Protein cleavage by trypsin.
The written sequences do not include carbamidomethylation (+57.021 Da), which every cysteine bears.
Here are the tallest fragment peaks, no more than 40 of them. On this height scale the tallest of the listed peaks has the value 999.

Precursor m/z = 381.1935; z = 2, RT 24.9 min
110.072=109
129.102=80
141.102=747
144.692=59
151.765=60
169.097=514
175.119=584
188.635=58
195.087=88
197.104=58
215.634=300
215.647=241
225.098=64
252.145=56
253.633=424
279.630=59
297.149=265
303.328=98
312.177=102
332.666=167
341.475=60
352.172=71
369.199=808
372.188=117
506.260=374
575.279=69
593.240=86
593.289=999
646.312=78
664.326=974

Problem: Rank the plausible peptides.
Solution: PASHGHR
Confidence: almost certain, 99%
Runners-up: none

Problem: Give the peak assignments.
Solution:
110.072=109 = imm H
129.102=80 = none
141.102=747 = a2
144.692=59 = none
151.765=60 = none
169.097=514 = b2
175.119=584 = y1
188.635=58 = none
195.087=88 = internal HG
197.104=58 = internal SH-CO
215.634=300 = none
215.647=241 = none
225.098=64 = internal SH
252.145=56 = none
253.633=424 = y4²⁺
279.630=59 = none
297.149=265 = y5²⁺
303.328=98 = none
312.177=102 = y2
332.666=167 = y6²⁺
341.475=60 = none
352.172=71 = y3-NH3
369.199=808 = y3
372.188=117 = prec-H2O²⁺
506.260=374 = y4
575.279=69 = y5-H2O
593.240=86 = none
593.289=999 = y5
646.312=78 = y6-H2O
664.326=974 = y6